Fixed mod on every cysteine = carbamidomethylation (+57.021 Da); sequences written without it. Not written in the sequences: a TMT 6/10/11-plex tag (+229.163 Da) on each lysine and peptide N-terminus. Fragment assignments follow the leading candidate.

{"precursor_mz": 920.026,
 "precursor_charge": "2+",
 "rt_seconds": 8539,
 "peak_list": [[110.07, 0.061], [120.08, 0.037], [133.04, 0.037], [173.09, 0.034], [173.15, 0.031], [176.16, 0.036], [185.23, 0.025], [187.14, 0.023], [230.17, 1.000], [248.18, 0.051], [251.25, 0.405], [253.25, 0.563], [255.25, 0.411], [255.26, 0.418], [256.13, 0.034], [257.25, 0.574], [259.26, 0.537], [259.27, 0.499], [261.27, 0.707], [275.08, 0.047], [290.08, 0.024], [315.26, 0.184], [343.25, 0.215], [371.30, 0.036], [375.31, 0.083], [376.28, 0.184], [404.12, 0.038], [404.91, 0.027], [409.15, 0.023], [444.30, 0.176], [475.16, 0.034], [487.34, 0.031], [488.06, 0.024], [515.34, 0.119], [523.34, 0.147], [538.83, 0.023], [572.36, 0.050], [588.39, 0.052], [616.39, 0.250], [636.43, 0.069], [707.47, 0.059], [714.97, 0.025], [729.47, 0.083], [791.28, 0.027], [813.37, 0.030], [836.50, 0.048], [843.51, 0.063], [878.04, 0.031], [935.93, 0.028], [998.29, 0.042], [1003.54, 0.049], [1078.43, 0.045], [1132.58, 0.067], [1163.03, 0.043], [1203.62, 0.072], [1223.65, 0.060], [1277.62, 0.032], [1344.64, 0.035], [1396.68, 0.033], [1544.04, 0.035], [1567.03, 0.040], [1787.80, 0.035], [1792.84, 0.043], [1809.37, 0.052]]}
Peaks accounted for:
y1 +K 376.28
y2 +F 523.34
y3 +L 636.43
y4 +A 707.47
y5 +E 836.50
b1 +I 343.25
b2 +T 444.30
b3 +A 515.34
b4 +T 616.39
b5 +I 729.47
b6 +N 843.51
b7 +C 1003.54
b8 +E 1132.58
b9 +A 1203.62
a1 315.26
a3 487.34
a4 588.39
int(NCE) 404.12
int(NCEA) 475.16
imm(F) 120.08
imm(C(cam)) 133.04
whole tag 230.17
Candidate sequences:
#1 ITATINCEALFK (99%)
Modified residues: only the fixed ones
Formula: C77[13C]8H141N17[15N]2O23S
Explained intensity: 36%
Protein: Uncharacterized protein (MGAL_10B042173, A0A8B6DN24)
Protein's organism: Mytilus galloprovincialis

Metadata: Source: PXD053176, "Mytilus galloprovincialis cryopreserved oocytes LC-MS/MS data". Organism: Mytilus galloprovincialis. Enzyme used for proteolysis: trypsin. Source instrument: LTQ Orbitrap Elite.